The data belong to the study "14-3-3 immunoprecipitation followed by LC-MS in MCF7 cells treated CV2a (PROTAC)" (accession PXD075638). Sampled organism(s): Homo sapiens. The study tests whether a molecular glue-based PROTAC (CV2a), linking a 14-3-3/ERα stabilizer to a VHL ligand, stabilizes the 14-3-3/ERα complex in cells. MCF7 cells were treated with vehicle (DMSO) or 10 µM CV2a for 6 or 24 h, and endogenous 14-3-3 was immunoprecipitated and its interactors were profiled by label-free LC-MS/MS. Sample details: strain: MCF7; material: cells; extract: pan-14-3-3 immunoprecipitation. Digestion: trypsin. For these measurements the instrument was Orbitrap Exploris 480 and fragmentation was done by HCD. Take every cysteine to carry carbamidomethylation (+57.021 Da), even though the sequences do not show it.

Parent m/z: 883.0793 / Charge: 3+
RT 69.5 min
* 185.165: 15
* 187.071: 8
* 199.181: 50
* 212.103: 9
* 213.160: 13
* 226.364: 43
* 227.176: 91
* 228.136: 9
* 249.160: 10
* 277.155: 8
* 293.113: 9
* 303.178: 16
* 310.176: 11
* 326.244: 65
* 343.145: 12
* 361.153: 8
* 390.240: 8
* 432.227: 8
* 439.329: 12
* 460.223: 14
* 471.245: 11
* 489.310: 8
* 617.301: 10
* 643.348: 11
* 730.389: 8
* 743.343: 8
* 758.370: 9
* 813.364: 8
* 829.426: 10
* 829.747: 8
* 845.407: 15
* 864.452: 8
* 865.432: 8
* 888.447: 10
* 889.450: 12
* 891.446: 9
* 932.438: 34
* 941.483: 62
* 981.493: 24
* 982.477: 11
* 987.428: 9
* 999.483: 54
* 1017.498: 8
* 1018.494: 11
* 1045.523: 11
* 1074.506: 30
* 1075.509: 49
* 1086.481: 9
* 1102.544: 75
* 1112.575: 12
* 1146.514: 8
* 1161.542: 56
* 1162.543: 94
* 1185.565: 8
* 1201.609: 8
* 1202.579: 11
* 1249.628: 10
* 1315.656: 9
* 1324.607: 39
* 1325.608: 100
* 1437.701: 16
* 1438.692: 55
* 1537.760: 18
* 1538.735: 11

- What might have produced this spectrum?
  AMSAVLCCGPVADNVGLSSDGYLYK [high, 99%]

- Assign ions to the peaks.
  310.176 y2, 343.145 b4-H2O, 361.153 b4, 432.227 a5, 460.223 b5, 643.348 y5, 758.370 y6, 845.407 y7, 932.438 y8, 1045.523 y9, 1102.544 y10, 1146.514 b11, 1201.609 y11, 1315.656 y12
Further peaks fit a co-eluting peptide: LLVLYSGEDDELLQR [z=2] - 227.176 b2, 303.178 y2, 326.244 b3, 439.329 b4, 888.447 y7, 1074.506 y9, 1161.542 y10, 1324.607 y11